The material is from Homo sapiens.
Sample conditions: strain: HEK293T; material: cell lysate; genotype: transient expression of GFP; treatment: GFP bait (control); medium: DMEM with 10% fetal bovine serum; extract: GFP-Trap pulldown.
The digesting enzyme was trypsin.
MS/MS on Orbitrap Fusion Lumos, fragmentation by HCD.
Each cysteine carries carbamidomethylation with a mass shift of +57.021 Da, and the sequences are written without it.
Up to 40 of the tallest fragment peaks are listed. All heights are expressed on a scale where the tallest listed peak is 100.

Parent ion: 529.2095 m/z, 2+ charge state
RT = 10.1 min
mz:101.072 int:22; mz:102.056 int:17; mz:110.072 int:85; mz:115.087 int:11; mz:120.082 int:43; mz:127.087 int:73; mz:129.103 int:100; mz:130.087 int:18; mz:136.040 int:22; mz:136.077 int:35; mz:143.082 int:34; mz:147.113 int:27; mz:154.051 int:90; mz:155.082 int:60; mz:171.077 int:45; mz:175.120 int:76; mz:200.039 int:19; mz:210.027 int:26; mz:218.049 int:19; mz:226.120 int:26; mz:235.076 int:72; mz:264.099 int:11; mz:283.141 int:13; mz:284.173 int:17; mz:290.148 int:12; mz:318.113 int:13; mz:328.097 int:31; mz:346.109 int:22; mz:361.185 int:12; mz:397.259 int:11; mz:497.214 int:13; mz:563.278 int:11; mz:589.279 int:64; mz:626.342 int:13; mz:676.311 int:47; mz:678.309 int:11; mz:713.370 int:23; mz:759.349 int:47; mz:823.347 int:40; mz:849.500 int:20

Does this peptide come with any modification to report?
Yes, record oxidation on M2 and oxidation on M3.

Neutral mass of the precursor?
1056.404 Da [(m/z − 1.00728) × 2].

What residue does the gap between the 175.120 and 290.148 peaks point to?
They sit 115.028 apart, and that matches aspartate (D) (residue mass 115.027).

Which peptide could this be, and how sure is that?
SM(ox)M(ox)SPMADR (99%)

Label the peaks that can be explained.
ion	m/z
y1	175.120
y2	290.148
y3	361.185
y5	589.279
y6	676.311
y7	823.347
b2	235.076
y7-CH4SO	759.349
b2-CH4SO	171.077
b3-CH4SO	318.113
precursor-CH4SO^2	497.214